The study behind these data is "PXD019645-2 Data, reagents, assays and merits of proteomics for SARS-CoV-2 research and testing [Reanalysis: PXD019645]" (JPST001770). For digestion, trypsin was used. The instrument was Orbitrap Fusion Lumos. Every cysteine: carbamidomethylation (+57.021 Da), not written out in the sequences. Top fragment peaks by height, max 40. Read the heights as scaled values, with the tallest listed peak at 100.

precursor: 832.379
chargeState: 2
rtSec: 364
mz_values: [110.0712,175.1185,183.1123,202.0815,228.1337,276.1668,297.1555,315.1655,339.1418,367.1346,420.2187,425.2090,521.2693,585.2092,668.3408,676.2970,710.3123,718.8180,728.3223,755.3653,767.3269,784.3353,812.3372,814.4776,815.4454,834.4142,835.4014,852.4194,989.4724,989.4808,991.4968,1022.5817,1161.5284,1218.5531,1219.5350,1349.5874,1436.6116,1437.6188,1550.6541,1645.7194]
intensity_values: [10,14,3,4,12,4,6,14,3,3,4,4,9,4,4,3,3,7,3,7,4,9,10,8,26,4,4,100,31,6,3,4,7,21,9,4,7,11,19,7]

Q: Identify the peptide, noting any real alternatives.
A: INSMGGDHPSFTSGTR 99%

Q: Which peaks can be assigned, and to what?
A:
  852.4194 y8+
  1218.5531 y12+
  1550.6541 y15+
  315.1655 b3+
  175.1185 y1+
  228.1337 b2+
  1437.6188 y14+ M+1
  110.0712 immonium H
  812.3372 b8+
  521.2693 y5+
  784.3353 a8+
  1161.5284 y11+
  718.8180 y14++
  755.3653 y7+
  1436.6116 y14+
  297.1555 b3-H2O+
  989.4808 y9+
  202.0815 int(NS)
  834.4142 y8-H2O+
  835.4014 y8-NH3+
  1349.5874 y13+
  668.3408 y6+
  276.1668 y2+
  767.3269 y15-NH3++
  420.2187 y4+
  367.1346 int(GGDH)

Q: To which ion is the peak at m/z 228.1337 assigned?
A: At m/z 228.1337: b2+, corresponding to the first 2 residues (IN), charge 1+.

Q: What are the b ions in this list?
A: b2, b3 and b8.